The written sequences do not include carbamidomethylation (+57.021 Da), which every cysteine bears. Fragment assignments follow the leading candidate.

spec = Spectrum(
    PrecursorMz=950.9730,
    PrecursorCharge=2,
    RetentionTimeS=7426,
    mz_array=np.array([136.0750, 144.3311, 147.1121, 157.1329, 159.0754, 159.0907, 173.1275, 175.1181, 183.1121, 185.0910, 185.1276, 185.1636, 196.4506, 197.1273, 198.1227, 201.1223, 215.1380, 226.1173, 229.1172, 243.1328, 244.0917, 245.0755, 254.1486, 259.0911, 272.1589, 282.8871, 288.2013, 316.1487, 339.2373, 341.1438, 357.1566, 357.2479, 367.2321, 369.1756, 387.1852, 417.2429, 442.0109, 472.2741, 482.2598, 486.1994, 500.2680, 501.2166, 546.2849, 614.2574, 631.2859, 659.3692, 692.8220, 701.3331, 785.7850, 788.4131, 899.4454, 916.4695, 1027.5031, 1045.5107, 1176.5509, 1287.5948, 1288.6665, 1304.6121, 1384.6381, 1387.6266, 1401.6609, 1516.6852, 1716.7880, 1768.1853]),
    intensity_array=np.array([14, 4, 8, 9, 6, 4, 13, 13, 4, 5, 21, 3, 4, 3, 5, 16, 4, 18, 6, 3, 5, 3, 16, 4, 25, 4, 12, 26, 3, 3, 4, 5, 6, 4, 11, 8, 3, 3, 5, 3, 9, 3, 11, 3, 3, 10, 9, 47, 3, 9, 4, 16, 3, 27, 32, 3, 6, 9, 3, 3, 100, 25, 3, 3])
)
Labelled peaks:
175.1181	y1
288.2013	y2
417.2429	y3
546.2849	y4
659.3692	y5
788.4131	y6
916.4695	y7
1045.5107	y8
1176.5509	y9
1304.6121	y10
1401.6609	y11
701.3331	y11^2
1516.6852	y12
1716.7880	y14
185.1276	b2
272.1589	b3
500.2680	b5
899.4454	y7-NH3
1027.5031	y8-H2O
1384.6381	y11-NH3
692.8220	y11-NH3^2
254.1486	b3-H2O
367.2321	b4-H2O
482.2598	b5-H2O
157.1329	a2
472.2741	a5
159.0754	internal AS
173.1275	internal SL-CO
183.1121	internal SL-H2O
198.1227	internal PQ-CO
201.1223	internal SL
215.1380	internal EI-CO
226.1173	internal PQ
229.1172	internal LD
243.1328	internal EI
259.0911	internal EE
316.1487	internal SLD
341.1438	internal DPQ
357.1566	internal PQM
387.1852	internal ASLD
486.1994	internal PQME
501.2166	internal EIEE
614.2574	internal PQMEQ
Best match: LASLDPQMEQEIEEIR
Probability correct: 99%
Modified residues: none
Precursor mass error: +3.5 ppm
Bond coverage: 14 of 15
Measured neutral mass: 1899.931 Da

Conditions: The sample under study is from Sparus aurata. Sample details: material: skin mucus; treatment: hypoxia. Digest: trypsin. Analysis was carried out on Q Exactive.